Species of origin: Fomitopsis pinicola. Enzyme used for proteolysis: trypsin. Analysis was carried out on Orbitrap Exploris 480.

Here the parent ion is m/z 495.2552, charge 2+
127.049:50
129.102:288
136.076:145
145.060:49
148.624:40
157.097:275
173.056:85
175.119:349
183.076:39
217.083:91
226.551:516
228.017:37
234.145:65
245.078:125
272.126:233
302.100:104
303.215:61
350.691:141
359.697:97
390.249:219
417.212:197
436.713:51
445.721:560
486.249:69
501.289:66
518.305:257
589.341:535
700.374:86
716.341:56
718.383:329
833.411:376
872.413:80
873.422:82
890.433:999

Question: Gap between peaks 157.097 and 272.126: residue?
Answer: Gap: 115.029 | Match: aspartate (D) | Residue mass: 115.027

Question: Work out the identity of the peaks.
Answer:
890.433 → y8
445.721 → y8 2+
589.341 → y5
833.411 → y7
175.119 → y1
718.383 → y6
129.102 → a2
157.097 → b2
518.305 → y4
272.126 → b3
390.249 → y3
417.212 → y7 2+
350.691 → y6-H2O 2+
245.078 → int. DE
302.100 → int. GDE
359.697 → y6 2+
217.083 → int. DE-CO
700.374 → y6-H2O
173.056 → int. GD
873.422 → y8-H2O M+1
872.413 → y8-H2O
486.249 → parent-H2O 2+
303.215 → y2
436.713 → y8-H2O 2+
145.060 → int. GD-CO

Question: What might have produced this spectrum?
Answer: VGDEAQSKR
Chance of being right: 0.99

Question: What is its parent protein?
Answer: Actin 1 (DAEQUDRAFT_733519, A0A165KXH3, Daedalea quercina), residues 54 to 62 (not unique: other genes encoding it, 1).

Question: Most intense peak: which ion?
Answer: m/z 890.433 represents y8, namely the last 8 residues (GDEAQSKR), charge 1+.